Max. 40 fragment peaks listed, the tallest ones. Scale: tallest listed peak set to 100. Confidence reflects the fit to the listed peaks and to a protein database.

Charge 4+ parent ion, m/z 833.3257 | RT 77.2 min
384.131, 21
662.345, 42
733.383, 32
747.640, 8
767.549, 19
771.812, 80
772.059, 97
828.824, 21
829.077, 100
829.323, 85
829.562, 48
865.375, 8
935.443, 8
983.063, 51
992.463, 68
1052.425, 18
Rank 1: MDHGSMQGMDHGAMDHSMMNHGSDAPTTTSR
Confidence in the match: 90%
Modifications: none; Monoisotopic mass: 3329.2835 Da; Precursor error: -2.9 ppm; Matched intensity: 90%; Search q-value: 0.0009; Protein match: Copper resistance protein B (copB-II, Q88C04); Position in protein: 95-125; Protein's organism: Pseudomonas putida; Neutral mass: 3329.274 Da
Fragment annotation:
384.131, 21 <b3>
662.345, 42 <y6>
733.383, 32 <y7>
747.640, 8 <y21+++>
767.549, 19 <unassigned>
771.812, 80 <y29++++>
772.059, 97 <y29++++ isotope>
828.824, 21 <parent-H2O++++>
829.077, 100 <parent-NH3++++>
829.323, 85 <parent-NH3++++ isotope>
829.562, 48 <unassigned>
865.375, 8 <y16++>
935.443, 8 <y9>
983.063, 51 <y28+++>
992.463, 68 <y10>
1052.425, 18 <y20++>

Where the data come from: The sample was obtained from Pseudomonas putida KT2440. Protein digestion was performed with trypsin. MS used: LTQ Orbitrap XL.